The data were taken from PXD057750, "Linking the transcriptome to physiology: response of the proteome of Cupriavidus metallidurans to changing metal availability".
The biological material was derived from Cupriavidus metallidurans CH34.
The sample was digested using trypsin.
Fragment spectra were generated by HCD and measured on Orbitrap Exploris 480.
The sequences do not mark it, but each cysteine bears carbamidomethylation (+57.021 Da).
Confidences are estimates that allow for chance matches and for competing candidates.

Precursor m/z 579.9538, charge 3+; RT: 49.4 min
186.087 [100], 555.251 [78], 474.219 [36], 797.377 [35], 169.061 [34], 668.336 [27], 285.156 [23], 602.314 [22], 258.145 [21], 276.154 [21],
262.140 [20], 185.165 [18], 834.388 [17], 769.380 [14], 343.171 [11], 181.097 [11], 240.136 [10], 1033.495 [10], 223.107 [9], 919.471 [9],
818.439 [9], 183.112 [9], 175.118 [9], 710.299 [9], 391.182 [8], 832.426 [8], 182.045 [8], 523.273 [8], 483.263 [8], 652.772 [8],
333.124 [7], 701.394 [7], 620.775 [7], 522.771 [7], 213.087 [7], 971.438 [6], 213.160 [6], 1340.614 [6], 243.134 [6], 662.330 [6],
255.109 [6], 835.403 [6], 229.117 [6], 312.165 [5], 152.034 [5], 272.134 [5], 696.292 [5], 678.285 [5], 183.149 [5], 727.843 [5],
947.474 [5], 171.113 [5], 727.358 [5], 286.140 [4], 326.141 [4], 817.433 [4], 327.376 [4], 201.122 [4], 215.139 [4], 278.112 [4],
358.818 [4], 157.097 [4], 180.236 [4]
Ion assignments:
  262.140 y(2)
  474.219 y(4)
  602.314 y(5)
  832.426 y(7)
  1033.495 y(9)
  1340.614 y(12)
  727.358 y(13)++
  186.087 b(2)
  285.156 b(3)
  169.061 b(2)-NH3
  240.136 int(IGS-H2O)
  258.145 int(IGS)
  333.124 int(NSM)
Assignment: GQVIGSYNSMVKPDDK (confidence 99%)
PTMs: none; Chemical formula: C74H120N20O26S; Theoretical neutral mass: 1736.8403 Da; Matched intensity: 39%; Backbone bonds with an ion: 8 of 15; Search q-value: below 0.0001
Apparently also in the isolation window: DRAPDLEVDGEM(ox)HGDSALDEK (4+, m/z 579.51): b(2) 272.134, y(2) 276.154, b(3) 343.171, y(3) 391.182, b(5) 555.251, b(6) 668.336, b(7) 797.377, y(8) 834.388, y(9) 971.438